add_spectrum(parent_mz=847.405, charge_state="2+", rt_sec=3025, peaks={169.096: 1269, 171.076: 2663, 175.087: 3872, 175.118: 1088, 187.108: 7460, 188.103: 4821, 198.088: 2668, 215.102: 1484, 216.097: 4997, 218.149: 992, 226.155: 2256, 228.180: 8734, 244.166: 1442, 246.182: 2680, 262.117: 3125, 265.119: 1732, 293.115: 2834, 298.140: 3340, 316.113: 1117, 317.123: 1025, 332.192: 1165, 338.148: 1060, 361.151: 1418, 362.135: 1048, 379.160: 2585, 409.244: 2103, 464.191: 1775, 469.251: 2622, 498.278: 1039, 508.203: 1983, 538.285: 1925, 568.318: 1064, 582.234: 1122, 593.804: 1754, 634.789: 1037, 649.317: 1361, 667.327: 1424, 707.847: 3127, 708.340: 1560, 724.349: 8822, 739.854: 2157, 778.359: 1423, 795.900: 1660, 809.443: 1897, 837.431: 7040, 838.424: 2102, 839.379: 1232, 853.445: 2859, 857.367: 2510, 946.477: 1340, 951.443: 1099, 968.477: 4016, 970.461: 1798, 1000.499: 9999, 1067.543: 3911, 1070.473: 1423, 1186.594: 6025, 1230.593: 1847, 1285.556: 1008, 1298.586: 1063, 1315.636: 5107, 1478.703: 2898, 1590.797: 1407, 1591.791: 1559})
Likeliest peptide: NTYEK[+58.0055]YLGEEYVK
Posterior probability: 0.75
Peak labels: 188.10 = a2; 198.09 = b2-H2O; 216.10 = b2; 246.18 = y2; 265.12 = int. TY; 293.12 = int. YE; 316.11 = int. GEE; 361.15 = b3-H2O; 362.14 = b3-NH3; 379.16 = b3; 409.24 = y3; 508.20 = b4; 538.29 = y4; 593.80 = y9++; 649.32 = y5-H2O; 667.33 = y5; 724.35 = y6; 739.85 = y11++; 837.43 = y7; 857.37 = b6; 970.46 = b7; 1000.50 = y8; 1186.59 = y9; 1285.56 = b10; 1315.64 = y10; 1478.70 = y11

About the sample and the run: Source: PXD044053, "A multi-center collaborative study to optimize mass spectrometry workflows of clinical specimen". Sample: Homo sapiens. Digested with trypsin. Tandem mass spectra were obtained by HCD.